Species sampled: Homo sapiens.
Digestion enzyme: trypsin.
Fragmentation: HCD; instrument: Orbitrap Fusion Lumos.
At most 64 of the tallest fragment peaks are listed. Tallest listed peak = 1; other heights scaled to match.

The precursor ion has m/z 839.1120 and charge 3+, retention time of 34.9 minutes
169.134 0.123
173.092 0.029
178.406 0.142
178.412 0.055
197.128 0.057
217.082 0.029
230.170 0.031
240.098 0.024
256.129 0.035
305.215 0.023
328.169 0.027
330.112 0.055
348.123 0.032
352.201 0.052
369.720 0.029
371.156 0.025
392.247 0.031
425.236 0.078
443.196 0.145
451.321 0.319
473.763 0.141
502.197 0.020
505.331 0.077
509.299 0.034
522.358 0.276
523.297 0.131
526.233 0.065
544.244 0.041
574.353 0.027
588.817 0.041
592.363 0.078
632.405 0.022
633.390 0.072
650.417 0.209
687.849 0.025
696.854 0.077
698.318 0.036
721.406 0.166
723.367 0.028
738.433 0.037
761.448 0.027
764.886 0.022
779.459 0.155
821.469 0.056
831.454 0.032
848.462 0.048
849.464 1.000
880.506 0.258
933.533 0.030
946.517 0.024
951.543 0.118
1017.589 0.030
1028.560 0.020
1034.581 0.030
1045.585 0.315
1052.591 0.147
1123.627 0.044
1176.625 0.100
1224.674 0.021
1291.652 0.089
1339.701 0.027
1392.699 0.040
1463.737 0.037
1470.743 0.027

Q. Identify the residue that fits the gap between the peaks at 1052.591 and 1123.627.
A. Delta = 71.036; match: alanine (A) (residue mass 71.037).

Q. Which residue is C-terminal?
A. K, that is, lysine.

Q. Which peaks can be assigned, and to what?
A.
849.464,b5
451.321,y1
1045.585,b7
522.358,y2
880.506,y5
650.417,y3
721.406,b4
779.459,y4
1052.591,y7
443.196,internal-PVMD
169.134,internal-PV-CO
951.543,y6
1176.625,b8
1291.652,b9
592.363,b3
505.331,b2
633.390,y3-NH3
197.128,internal-PV
821.469,a5
330.112,internal-MDT-H2O
1123.627,y8
544.244,internal-PVMDT
1392.699,b10
1463.737,b11
348.123,internal-MDT
831.454,b5-H2O
392.247,b1
933.533,y6-H2O
1017.589,a7
1034.581,y7-H2O
173.092,internal-TA
217.082,internal-SE
328.169,internal-PVM
1470.743,y11
574.353,b3-H2O
1339.701,y10
761.448,y4-H2O
946.517,b6
305.215,whole tag
632.405,y3-H2O
1224.674,y9
1028.560,b7-NH3

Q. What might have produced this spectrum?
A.
  [TMTpro]-SLSEQPVMDTATATEQAK[TMTpro] (confidence 99%)

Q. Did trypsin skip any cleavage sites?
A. No.

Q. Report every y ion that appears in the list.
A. y1, y2, y3, y4, y5, y6, y7, y8, y9, y10 and y11.

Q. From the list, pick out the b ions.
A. b1, b2, b3, b4, b5, b6, b7, b8, b9, b10 and b11.

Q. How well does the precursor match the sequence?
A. The theoretical m/z is 839.1117, which gives an error of +0.4 ppm.